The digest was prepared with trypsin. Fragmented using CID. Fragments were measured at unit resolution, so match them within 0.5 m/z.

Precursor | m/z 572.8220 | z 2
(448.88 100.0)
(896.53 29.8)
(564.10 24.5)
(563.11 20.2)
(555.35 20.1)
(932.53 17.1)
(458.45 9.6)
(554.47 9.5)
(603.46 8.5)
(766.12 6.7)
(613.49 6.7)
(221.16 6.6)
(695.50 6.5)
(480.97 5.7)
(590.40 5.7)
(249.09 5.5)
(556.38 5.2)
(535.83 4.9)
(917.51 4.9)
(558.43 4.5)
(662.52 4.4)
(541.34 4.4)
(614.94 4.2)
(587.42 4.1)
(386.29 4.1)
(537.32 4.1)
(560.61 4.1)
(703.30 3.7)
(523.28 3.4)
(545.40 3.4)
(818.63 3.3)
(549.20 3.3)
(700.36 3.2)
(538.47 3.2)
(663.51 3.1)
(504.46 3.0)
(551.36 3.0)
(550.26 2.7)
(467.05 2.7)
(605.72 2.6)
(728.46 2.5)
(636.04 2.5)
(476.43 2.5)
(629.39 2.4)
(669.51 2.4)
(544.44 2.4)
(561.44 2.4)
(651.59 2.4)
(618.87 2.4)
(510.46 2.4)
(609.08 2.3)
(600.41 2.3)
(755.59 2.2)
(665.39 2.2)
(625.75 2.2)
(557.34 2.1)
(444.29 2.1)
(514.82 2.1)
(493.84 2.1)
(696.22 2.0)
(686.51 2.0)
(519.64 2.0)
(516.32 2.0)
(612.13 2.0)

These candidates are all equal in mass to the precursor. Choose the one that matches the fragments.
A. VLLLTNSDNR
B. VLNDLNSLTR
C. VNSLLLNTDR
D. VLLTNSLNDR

The answer is B.

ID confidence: strong, 90%
Assignments: 476.43: y4; 537.32: b5-H2O; 555.35: b5; 556.38: b5 isotope; 564.10: parent-H2O++; 590.40: y5; 669.51: b6; 932.53: y8